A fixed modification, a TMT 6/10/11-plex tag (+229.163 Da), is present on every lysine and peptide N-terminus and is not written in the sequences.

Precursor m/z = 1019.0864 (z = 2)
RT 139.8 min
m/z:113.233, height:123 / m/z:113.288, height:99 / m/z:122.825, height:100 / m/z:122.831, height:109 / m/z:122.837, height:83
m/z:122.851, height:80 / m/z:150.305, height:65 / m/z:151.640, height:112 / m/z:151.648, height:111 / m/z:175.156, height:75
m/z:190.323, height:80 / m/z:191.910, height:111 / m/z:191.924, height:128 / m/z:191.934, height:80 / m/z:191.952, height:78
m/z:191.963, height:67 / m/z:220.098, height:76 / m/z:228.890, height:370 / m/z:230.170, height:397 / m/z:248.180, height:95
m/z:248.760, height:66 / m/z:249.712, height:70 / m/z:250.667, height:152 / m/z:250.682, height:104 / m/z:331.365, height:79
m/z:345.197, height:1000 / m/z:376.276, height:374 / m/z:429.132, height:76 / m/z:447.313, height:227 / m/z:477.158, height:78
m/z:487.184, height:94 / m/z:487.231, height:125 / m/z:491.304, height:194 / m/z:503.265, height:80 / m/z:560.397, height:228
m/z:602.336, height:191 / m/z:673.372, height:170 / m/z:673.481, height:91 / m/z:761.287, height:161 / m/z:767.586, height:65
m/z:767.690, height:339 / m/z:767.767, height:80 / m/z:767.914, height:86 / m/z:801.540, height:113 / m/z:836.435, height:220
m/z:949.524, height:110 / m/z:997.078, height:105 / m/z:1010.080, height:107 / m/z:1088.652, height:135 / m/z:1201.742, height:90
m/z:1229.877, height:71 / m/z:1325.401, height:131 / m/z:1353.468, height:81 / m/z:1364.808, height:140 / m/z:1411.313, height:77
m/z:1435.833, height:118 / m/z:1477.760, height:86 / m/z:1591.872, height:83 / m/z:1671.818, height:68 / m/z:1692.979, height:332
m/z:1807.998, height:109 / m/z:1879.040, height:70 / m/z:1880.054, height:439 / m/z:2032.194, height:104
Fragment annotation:
y1	376.276
y2	447.313
y3	560.397
y4	673.481
y5	801.540
y8	1088.652
y9	1201.742
y10	1364.808
y11	1435.833
y14	1692.979
b1	345.197
b3	503.265
b4	602.336
b5	673.372
b6	836.435
b7	949.524
parent-H2O++	1010.080
whole tag	230.170
Proposed peptide: N(deam)GTVAYLASEQILAK
Confidence in the match: 99%
Modified residues: deamidation on N1 | Chemical formula: C86[13C]8H155N19[15N]2O28 | Theoretical neutral mass: 2036.1560 Da | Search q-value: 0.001 | Order not shown by the fragments: G2-T3, A8-E10

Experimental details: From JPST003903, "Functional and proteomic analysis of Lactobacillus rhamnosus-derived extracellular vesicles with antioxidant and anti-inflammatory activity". The biological material was derived from Lacticaseibacillus rhamnosus. The sample: strain: BS-Pro-8 (KCTC 15876BP); material: bacterial vesicles (extracellular vesicles and cell-derived vesicles, pooled); method: TMT 6-plex, nano-LC C18, Orbitrap Exploris 480; tmt channels: extracellular vesicles and cell-derived vesicles. The peptides result from digestion with trypsin. Fragmentation used: HCD.